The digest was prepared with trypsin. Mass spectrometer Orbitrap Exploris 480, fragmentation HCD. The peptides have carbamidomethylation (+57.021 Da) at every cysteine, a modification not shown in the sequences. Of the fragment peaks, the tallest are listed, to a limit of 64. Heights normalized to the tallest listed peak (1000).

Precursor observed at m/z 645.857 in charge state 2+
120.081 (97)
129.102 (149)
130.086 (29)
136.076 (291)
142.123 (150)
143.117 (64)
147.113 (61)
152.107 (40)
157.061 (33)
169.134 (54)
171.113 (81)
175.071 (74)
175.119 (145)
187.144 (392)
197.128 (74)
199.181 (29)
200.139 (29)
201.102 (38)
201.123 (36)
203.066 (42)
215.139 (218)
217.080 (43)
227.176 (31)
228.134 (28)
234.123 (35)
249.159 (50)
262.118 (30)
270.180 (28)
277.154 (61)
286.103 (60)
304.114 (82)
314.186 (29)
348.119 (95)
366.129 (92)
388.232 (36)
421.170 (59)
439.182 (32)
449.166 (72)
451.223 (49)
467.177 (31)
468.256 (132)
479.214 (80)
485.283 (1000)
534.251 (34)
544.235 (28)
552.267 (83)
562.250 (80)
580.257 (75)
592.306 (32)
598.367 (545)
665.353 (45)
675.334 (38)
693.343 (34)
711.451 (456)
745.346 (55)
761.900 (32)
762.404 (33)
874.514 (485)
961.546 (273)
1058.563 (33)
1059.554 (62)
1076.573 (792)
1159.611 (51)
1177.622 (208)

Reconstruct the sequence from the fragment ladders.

The precursor has m/z 645.857 and charge 2+, which gives a neutral mass of 1289.699 Da.

Here is the y series, read from the C-terminus and starting from water plus a proton (19.018):
y1 175.119: +156.101 = R
y ion 388.232: +213.113 = possibly G + R, or N + V (order not shown)
y ion 485.283: +97.051 = P
y ion 598.367: +113.084 = L/I
y ion 711.451: +113.084 = L/I
y ion 874.514: +163.063 = Y
y ion 961.546: +87.032 = S
y ion 1076.573: +115.027 = tentatively D
y ion 1177.622: +101.049 = T
Subtract the last y ion from the whole peptide (MH+): 113.08 = L/I

b series (read from the N-terminus; start 1.007, a proton):
b2 215.139: +214.132 = possibly L/I + T (order not shown)
b ion 580.257: +365.118 = an unresolved gap
b ion 693.343: +113.086 = L/I

Together the steps give LT<gap 115.027>SYLLP<gap 213.113>R, with each open stretch written as its mass. Any L could be I.

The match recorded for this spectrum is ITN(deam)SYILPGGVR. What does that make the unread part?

115.027: N(deam), 115.027 by calculation
213.113: GGV, 213.111 by calculation
Total: 1289.698 Da calculated, 1289.699 Da from the precursor.

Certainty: 99%
Fragment assignments: imm(Y) (136.076); N(deam)S-CO internal (175.071); y1 (175.119); a2 (187.144); b2-H2O (197.128); IL-CO internal (199.181); N(deam)S internal (203.066); b2 (215.139); TN(deam) internal (217.080); IL internal (227.176); YI-CO internal (249.159); YI internal (277.154); TN(deam)S-H2O internal (286.103); TN(deam)S internal (304.114); y3-NH3 (314.186); N(deam)SY-H2O internal (348.119); N(deam)SY internal (366.129); y4 (388.232); TN(deam)SY internal (467.177); y5-NH3 (468.256); N(deam)SYI internal (479.214); y5 (485.283); a5 (552.267); b5-H2O (562.250); b5 (580.257); y6 (598.367); a6 (665.353); b6-H2O (675.334); b6 (693.343); y7 (711.451); y8 (874.514); y9 (961.546); y10-H2O (1058.563); y10-NH3 (1059.554); y10 (1076.573); y11-H2O (1159.611); y11 (1177.622)